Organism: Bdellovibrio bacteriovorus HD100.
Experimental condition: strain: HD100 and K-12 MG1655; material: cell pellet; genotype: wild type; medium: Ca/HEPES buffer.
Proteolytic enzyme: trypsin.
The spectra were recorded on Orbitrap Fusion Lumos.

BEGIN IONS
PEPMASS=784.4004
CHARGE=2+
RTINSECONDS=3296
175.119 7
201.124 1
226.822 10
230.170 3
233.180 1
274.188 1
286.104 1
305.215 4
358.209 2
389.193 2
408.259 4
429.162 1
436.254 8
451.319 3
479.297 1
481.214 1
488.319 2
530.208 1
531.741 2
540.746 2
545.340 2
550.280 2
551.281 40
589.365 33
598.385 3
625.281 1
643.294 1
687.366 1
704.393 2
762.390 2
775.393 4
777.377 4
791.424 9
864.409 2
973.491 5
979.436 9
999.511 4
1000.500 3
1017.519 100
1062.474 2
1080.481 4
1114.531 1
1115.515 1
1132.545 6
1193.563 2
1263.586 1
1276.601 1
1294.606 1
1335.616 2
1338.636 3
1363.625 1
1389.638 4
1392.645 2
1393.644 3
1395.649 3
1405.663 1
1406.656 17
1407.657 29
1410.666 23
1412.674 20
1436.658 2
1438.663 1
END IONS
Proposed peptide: [TMTpro]-MDPESDTLTVR, probability 0.99
Mods: a TMTpro tag on the N-terminus | Mass error: -1.4 ppm | Backbone bonds with an ion: 9 of 10 | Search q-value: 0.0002 | Neutral mass: 1566.786 Da
Ion assignments: 1017.519 [y9] | 551.281 [b2] | 589.365 [y5] | 791.424 [y7] | 979.436 [b6] | 436.254 [b1] | 175.119 [y1] | 1132.545 [y10] | 777.377 [b4] | 999.511 [y9-H2O] | 775.393 [parent-H2O++] | 408.259 [a1] | 305.215 [cleaved tag] | 1080.481 [b7] | 1000.500 [y9-NH3] | 358.209 [y3-NH3] | 488.319 [y4] | 864.409 [b5] | 1193.563 [b8] | 704.393 [y6] | 1062.474 [b7-H2O] | 530.208 [internal PESDT] | 1276.601 [b9-H2O] | 1114.531 [y10-H2O] | 274.188 [y2] | 643.294 [internal PESDTL] | 201.124 [internal TV] | 687.366 [y6-NH3] | 429.162 [internal DPES] | 1115.515 [y10-NH3] | 1294.606 [b9]